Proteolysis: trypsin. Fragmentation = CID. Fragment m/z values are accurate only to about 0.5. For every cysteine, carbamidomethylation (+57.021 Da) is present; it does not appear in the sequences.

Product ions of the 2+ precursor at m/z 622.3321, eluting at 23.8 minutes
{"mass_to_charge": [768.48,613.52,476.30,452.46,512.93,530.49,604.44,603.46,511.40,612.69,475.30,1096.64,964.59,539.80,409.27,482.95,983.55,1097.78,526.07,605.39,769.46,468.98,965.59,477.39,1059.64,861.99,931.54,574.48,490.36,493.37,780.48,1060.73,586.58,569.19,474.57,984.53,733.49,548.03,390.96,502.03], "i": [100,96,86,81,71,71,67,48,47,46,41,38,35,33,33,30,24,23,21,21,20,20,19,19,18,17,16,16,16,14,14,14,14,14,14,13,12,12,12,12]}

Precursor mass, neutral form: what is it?
With 1.00728 as the proton mass, (m/z − 1.00728) × 2 = 1242.650 Da.

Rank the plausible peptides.
AIGAGRNQPVGGF 0.99

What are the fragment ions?
y(5) = 476.30, y(5) isotope = 477.39, b(10)++ = 482.95, y(10)++ = 502.03, b(11)++ = 511.40, y(11)++ = 530.49, b(12)++ = 539.80, y(6) = 604.44, y(6) isotope = 605.39, prec-H2O++ = 613.52, b(8) = 768.48, b(8) isotope = 769.46, y(9) = 931.54, b(10) = 964.59, b(10) isotope = 965.59, y(11) = 1059.64, y(11) isotope = 1060.73